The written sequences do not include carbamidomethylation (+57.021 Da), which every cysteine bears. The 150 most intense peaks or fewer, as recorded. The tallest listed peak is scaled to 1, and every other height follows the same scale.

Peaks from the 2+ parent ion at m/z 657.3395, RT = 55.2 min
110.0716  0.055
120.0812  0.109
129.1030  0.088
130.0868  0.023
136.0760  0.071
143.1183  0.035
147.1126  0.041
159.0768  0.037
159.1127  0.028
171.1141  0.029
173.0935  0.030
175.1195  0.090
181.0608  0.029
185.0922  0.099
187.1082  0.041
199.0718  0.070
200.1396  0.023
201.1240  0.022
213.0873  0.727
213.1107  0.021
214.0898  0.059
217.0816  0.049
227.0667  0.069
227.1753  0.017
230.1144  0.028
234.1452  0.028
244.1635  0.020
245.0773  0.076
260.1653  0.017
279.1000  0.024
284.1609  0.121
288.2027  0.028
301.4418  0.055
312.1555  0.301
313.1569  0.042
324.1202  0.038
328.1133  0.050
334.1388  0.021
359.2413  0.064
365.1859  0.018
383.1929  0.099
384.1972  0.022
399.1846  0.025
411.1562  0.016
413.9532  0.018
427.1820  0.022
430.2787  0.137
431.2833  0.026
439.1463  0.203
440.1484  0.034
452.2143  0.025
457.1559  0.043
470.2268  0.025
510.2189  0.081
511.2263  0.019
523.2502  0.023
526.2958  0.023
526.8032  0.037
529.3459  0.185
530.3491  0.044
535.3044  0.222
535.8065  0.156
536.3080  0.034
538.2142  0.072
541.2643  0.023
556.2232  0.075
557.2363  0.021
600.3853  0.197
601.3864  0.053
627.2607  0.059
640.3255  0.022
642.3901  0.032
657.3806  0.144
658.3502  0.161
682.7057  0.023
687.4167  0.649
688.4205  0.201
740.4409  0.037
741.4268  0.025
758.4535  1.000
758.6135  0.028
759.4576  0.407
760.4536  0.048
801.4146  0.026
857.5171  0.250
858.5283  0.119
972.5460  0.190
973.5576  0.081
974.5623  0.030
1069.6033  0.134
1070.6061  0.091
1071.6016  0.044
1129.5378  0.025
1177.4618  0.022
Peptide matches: {"EDPDVASAVAAIR": 0.99}
Modifications: none; Chemical formula: C55H92N16O21; Calculated monoisotopic mass: 1312.6623 Da; Precursor error: +1.6 ppm; Backbone bonds with an ion: 11 of 12; Protein: Translation initiation factor eIF2B subunit alpha (eif2b1, A0A0R4ILD9); Protein positions: 16-28; Protein's organism: Danio rerio; Precursor neutral mass: 1312.664 Da
Peak annotations: 758.45 is y8 | 213.09 is internal-DP | 687.42 is y7 | 759.46 is y8 isotope | 312.16 is internal-PDV | 857.52 is y9 | 535.30 is y11++ | 439.15 is b4-H2O | 688.42 is y7 isotope | 600.39 is y6 | 972.55 is y10 | 529.35 is y5 | 535.81 is y11++ isotope | 430.28 is y4 | 1069.60 is y11 | 383.19 is internal-PDVA | 185.09 is internal-DP-CO | 1070.61 is y11 isotope | 175.12 is y1 | 973.56 is y10 isotope | 245.08 is b2 | 556.22 is b5 | 538.21 is b5-H2O | 227.07 is b2-H2O | 359.24 is y3 | 214.09 is internal-DP isotope | 627.26 is b6 | 601.39 is y6 isotope | 328.11 is internal-DPD | 217.08 is a2 | 1071.60 is y11 2nd isotope | 530.35 is y5 isotope | 457.16 is b4 | 313.16 is internal-PDV isotope | 324.12 is b3-H2O | 740.44 is y8-H2O | 159.08 is internal-AS | 143.12 is internal-VA-CO | 536.31 is y11++ 2nd isotope | 440.15 is b4-H2O isotope | 974.56 is y10 2nd isotope | 171.11 is internal-VA | 230.11 is internal-ASA | 288.20 is y2 | 431.28 is y4 isotope | 741.43 is y8-NH3 | 470.23 is internal-PDVAS | 526.30 is y11-H2O++ | 541.26 is internal-PDVASA | 427.18 is internal-DPDV | 384.20 is internal-PDVA isotope

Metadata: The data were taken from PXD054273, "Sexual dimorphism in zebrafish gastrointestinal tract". Sampled organism(s): Danio rerio. Digestion enzyme: trypsin. For these measurements the instrument was Q Exactive HF and fragmentation was done by HCD.